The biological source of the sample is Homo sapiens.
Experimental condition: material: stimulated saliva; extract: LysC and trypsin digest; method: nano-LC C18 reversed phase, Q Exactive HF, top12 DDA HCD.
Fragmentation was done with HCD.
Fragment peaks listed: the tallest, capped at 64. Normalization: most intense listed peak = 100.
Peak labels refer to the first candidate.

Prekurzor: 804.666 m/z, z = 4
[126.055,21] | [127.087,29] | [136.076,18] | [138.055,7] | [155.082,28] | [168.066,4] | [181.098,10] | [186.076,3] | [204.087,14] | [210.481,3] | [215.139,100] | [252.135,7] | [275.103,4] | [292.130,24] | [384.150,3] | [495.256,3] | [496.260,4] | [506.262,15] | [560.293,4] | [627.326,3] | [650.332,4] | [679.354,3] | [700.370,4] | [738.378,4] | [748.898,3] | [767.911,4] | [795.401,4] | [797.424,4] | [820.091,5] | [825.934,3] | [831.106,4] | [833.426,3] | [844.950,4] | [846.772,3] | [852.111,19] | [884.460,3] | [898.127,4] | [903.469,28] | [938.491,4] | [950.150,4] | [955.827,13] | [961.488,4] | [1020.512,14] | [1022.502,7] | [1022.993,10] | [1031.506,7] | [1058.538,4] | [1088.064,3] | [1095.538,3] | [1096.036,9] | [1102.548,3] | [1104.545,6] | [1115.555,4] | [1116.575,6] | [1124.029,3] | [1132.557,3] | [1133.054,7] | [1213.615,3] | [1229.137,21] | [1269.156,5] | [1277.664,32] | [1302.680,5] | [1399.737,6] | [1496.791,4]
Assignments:
a2 127.087
b2 155.082
int(GPP) 252.135
y14^2 700.370
y7 738.378
y15^2 748.898
y8 795.401
y16^2 797.424
y17^2 825.934
y26^3 852.111
y27^3 884.460
y28^3 903.469
y19^2 938.491
y10 1020.512
y22^2 1088.064
y23^2 1116.575
y25^2 1229.137
y26-17^2 1269.156
y26^2 1277.664
y13 1302.680
y14 1399.737
y15 1496.791
Assignment: PGKPQGPPPQGGNKPQGPPPPGKPQGPPPQGDK
Confidence: 0.90
Modified residues: none
Calculated monoisotopic mass: 3214.6636 Da
Explained intensity: 40%
Bonds covered: 16 of 32